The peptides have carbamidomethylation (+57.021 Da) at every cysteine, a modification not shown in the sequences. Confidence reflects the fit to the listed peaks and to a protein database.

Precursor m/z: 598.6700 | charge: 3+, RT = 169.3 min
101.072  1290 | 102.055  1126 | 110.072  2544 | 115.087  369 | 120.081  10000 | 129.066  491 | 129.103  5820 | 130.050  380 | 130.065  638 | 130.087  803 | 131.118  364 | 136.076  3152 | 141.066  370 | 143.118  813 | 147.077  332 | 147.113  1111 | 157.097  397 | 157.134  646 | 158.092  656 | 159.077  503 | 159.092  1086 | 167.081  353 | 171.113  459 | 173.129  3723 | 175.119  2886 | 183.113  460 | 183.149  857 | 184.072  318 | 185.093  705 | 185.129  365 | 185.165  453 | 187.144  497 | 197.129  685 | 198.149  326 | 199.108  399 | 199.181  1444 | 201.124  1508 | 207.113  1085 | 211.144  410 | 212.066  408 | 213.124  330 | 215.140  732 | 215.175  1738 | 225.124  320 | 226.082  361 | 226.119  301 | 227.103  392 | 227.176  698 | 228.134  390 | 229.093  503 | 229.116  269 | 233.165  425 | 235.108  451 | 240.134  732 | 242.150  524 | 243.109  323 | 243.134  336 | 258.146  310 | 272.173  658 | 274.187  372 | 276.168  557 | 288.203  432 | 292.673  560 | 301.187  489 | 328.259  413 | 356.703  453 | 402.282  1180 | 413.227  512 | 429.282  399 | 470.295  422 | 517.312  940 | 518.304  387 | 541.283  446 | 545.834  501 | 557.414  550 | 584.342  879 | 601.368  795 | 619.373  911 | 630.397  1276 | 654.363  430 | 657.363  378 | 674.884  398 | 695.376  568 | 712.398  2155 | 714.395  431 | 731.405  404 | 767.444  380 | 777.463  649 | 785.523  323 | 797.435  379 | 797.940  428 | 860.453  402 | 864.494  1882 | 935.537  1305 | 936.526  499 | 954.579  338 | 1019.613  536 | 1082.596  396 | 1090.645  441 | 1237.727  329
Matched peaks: 175.119 = y1+ | 274.187 = y2+ | 402.282 = y3+ | 517.312 = y4+ | 630.397 = y5+ | 777.463 = y6+ | 864.494 = y7+ | 935.537 = y8+ | 1082.596 = y9+ | 797.940 = y13++ | 712.398 = b6+ | 356.703 = b6++ | 158.092 = y1-NH3+ | 183.113 = b2-NH3+ | 695.376 = b6-NH3+ | 120.081 = F immonium
Possible sequences:
- KALNNK(carb)FASFIDKVR: 0.85
- (carb)-KALNNKFASFIDKVR: 0.10
The doubt is over which residue is modified.
Modified residues: carbamylation on K6
Formula: C81H132N24O22
Calculated mass: 1792.9948 Da
Precursor error: -3.7 ppm
Cleavages seen: 10 of 14
Precursor neutral mass: 1792.988 Da

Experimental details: Sample organism: Homo sapiens. Sample conditions: material: peripheral blood mononuclear cells; treatment: inflammatory stimulation; extract: cytoplasmic protein fraction; method: Q Exactive, shotgun LC-MS/MS. MS2 fragmentation method: HCD.